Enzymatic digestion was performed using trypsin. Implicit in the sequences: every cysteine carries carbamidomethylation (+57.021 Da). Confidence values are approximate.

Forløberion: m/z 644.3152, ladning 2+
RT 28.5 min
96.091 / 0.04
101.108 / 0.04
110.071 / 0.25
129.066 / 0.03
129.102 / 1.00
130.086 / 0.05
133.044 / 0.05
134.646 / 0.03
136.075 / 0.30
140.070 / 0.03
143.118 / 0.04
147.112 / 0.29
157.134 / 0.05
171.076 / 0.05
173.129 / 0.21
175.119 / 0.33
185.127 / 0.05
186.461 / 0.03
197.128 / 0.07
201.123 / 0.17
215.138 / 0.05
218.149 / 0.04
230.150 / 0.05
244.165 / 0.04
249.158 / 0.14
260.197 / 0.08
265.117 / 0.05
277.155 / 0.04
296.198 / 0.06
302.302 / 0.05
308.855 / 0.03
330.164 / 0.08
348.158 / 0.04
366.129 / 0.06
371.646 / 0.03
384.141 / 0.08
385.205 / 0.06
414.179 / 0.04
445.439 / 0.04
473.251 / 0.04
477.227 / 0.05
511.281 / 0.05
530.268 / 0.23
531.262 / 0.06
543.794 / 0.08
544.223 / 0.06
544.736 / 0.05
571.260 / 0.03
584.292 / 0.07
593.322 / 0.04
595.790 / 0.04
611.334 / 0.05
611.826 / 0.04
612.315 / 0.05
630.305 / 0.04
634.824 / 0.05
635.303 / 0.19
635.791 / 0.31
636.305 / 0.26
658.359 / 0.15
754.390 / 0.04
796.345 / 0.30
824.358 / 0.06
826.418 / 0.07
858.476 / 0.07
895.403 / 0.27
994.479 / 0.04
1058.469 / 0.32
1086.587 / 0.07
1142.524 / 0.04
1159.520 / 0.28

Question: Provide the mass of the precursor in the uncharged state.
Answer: In daltons, 1286.616, from (m/z − 1.00728) × 2.

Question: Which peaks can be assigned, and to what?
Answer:
| m/z | ion |
|---|---|
| 175.119 | y1 +R |
| 636.305 | y5 |
| 796.345 | y6 +C |
| 895.403 | y7 +V |
| 1058.469 | y8 +Y |
| 1159.520 | y9 +T |
| 230.150 | b2 +KT |
| 571.260 | y9-H2O^2 |
| 101.108 | a1 |
| 635.303 | prec-H2O^2 |
| 635.791 | prec-NH3^2 |
| 133.044 | immonium C(cam) |
| 136.075 | immonium Y |

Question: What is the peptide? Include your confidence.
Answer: KTYVCTSCLR (prob. 0.99)